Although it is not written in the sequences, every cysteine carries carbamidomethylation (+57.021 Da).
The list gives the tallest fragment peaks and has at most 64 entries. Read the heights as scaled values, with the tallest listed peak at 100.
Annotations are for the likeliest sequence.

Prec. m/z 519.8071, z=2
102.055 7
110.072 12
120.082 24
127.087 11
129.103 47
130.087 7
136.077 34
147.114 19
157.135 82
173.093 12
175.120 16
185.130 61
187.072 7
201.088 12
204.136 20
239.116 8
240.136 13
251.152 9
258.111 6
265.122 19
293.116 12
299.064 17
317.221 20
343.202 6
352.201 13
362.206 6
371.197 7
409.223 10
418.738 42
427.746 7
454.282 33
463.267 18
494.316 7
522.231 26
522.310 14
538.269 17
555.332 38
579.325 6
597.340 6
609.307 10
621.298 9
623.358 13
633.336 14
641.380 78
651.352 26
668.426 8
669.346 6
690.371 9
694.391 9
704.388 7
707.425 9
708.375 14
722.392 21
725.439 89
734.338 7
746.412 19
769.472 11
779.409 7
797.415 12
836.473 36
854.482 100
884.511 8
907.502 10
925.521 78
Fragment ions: 147.114: y1 +K, 204.136: y2 +G, 317.221: y3 +L, 454.282: y4 +H, 555.332: y5 +T, 725.439: y7 +GL, 854.482: y8 +Q(deam), 427.746: y8++, 925.521: y9 +A, 463.267: y9++, 185.130: b2 +LA, 371.197: b4 +Q(deam)G, 722.392: b7 +LTH, 129.103: y1-H2O, 130.087: y1-NH3, 707.425: y7-H2O, 836.473: y8-H2O, 418.738: y8-H2O++, 907.502: y9-H2O, 704.388: b7-H2O, 157.135: a2, 343.202: a4, 694.391: a7, 173.093: internal AQ(deam)-CO, 187.072: internal Q(deam)G, 201.088: internal AQ(deam), 239.116: internal TH, 251.152: internal HL, 258.111: internal AQ(deam)G, 352.201: internal LTH, 409.223: internal GLTH, 110.072: imm(H)
Peptide matches:
1. LAQ(deam)GLTHLGK 99%
PTMs: deamidation on Q3
Chemical formula: C46H79N13O14
Theoretical neutral mass: 1037.5869 Da
Precursor error: +12.2 ppm
Bonds covered: 9 of 9
From protein: 26S proteasome non-ATPase regulatory subunit 2 (PSMD2, Q13200)
Observed mass: 1037.600 Da
Order not shown by the fragments: none

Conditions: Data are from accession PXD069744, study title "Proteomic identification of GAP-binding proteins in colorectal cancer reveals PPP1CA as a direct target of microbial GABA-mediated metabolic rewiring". In terms of species, the sample is from Homo sapiens. Cleavage enzyme: trypsin. Mass spectrometer: Orbitrap Fusion Lumos. Fragmentation method: HCD.